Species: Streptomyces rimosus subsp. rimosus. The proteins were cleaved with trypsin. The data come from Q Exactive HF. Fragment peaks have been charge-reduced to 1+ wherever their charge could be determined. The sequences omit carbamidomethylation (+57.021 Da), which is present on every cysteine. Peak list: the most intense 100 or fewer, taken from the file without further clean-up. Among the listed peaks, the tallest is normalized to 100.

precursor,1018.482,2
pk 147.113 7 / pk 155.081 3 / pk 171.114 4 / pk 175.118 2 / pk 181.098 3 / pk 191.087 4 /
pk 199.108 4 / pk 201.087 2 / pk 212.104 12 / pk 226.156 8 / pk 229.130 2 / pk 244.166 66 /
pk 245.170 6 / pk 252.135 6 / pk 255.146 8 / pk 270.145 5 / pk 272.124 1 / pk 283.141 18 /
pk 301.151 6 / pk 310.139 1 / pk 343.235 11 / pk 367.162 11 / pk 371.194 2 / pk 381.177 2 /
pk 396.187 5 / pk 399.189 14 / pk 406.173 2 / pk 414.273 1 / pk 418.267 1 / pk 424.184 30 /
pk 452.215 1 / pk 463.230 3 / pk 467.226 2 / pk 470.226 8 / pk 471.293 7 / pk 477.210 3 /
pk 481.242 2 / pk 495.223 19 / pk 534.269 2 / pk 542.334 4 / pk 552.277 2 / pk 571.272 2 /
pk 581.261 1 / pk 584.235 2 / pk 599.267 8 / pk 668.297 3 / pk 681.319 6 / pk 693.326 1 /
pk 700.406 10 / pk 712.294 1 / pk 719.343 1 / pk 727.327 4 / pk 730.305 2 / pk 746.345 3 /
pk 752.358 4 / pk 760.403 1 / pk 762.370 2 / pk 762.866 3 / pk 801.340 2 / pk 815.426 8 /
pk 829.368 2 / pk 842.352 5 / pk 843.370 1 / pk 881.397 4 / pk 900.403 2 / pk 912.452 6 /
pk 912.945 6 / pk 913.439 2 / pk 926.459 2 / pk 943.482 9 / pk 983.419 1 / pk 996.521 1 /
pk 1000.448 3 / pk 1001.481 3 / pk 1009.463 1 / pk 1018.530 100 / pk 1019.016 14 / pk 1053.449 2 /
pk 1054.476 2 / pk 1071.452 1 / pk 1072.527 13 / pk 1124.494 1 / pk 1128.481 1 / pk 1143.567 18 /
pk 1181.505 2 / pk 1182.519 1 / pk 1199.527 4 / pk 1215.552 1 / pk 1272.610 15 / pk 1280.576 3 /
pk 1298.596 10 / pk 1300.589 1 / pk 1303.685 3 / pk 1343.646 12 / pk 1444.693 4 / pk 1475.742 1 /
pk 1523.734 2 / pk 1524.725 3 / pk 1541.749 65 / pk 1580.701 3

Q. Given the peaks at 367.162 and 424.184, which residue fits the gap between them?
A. The gap comes to 57.022. The residue that fits is glycine (G), residue mass 57.021.

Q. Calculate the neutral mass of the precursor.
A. Take the m/z, subtract 1.00728, multiply what remains by 2, and you get 2034.949 Da.

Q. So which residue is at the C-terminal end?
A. K, that is, lysine.

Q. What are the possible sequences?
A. {"[-17.0265]-QTPGGAPTAEAEQDGTAGAVPK": "99%"}

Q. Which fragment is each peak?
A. 147.113 [y(1)]; 155.081 [internal PG]; 171.114 [internal AV]; 181.098 [internal TP-H2O]; 199.108 [internal TP]; 201.087 [internal AE]; 212.104 [internal PGG]; 226.156 [y(2)-H2O]; 244.166 [y(2)]; 245.170 [y(2) isotope]; 252.135 [internal APT-H2O]; 270.145 [internal APT]; 272.124 [internal AEA]; 283.141 [internal PGGA]; 301.151 [internal TAGA]; 310.139 [b(3)]; 343.235 [y(3)]; 367.162 [b(4)]; 396.187 [a(5)]; 399.189 [internal PTAE]; 406.173 [b(5)-H2O]; 414.273 [y(4)]; 424.184 [b(5)]; 467.226 [a(6)]; 470.226 [internal PTAEA]; 471.293 [y(5)]; 477.210 [b(6)-H2O]; 481.242 [internal PGGAPT]; 495.223 [b(6)]; 542.334 [y(6)]; 599.267 [internal PTAEAE]; 693.326 [b(8)]; 700.406 [y(8)]; 746.345 [b(9)-H2O]; 762.370 [y(16)-H2O²⁺]; 762.866 [y(16)-NH3²⁺]; 815.426 [y(9)]; 912.452 [y(20)²⁺]; 912.945 [y(20)²⁺ isotope]; 913.439 [y(20)²⁺ 2nd isotope]; 926.459 [y(10)-NH3]; 943.482 [y(10)]; 1072.527 [y(11)]; 1143.567 [y(12)]; 1272.610 [y(13)]; 1343.646 [y(14)]; 1444.693 [y(15)]; 1523.734 [y(16)-H2O]; 1524.725 [y(16)-NH3]; 1541.749 [y(16)]

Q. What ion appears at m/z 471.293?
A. Peak at m/z 471.293, assigned y(5): the last 5 residues (GAVPK), charge 1+.